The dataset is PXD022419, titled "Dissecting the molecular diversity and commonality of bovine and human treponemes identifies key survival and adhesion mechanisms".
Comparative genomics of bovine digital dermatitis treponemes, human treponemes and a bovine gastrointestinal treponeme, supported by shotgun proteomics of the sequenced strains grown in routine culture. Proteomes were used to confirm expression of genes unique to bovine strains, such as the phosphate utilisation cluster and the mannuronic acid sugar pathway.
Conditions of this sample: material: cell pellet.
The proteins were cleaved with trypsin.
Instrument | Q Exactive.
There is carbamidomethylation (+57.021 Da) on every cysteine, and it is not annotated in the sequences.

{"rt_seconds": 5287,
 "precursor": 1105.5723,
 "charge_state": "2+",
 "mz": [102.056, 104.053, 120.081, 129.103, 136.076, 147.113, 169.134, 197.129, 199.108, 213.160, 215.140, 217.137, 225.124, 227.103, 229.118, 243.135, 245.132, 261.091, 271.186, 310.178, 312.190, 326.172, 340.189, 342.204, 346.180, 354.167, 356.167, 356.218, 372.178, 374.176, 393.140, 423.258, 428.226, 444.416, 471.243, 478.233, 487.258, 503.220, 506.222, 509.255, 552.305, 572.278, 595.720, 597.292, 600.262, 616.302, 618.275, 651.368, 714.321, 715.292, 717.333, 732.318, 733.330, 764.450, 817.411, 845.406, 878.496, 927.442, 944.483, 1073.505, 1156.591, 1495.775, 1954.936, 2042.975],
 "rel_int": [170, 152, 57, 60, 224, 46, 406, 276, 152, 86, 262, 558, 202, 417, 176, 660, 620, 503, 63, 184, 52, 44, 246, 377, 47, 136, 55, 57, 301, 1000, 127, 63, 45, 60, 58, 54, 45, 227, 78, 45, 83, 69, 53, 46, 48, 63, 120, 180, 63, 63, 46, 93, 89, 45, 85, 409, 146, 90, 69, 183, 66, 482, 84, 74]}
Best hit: LMELEVPEIYDNIVELYK, firm
Elemental formula: C102H160N20O32S
Calculated monoisotopic mass: 2209.1228 Da
Cleavages seen: 13 of 17
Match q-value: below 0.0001
Protein match: Transcription termination/antitermination protein NusA (nusA, A0AA87TFX8)
Residues: 207-224
Order not shown by the fragments: L1-M2, P7-I9, Y10-D11
Peak labels: {"102.06": "immonium E", "104.05": "immonium M", "129.10": "y(1)-H2O", "136.08": "immonium Y", "147.11": "y(1)", "217.14": "a(2)", "245.13": "b(2)", "310.18": "y(2)", "326.17": "internal EVP", "340.19": "internal PEI", "342.20": "internal LEV", "346.18": "a(3)", "354.17": "internal ELE-H2O", "356.17": "b(3)-H2O", "372.18": "internal ELE", "374.18": "b(3)", "393.14": "internal YDN", "423.26": "y(3)", "471.24": "internal ELEV", "487.26": "b(4)", "503.22": "internal MELE", "506.22": "internal IYDN", "552.31": "y(4)", "616.30": "b(5)", "618.28": "internal PEIYD", "651.37": "y(5)", "732.32": "internal PEIYDN", "764.45": "y(6)", "878.50": "y(7)", "1156.59": "y(9)", "1495.78": "y(12)"}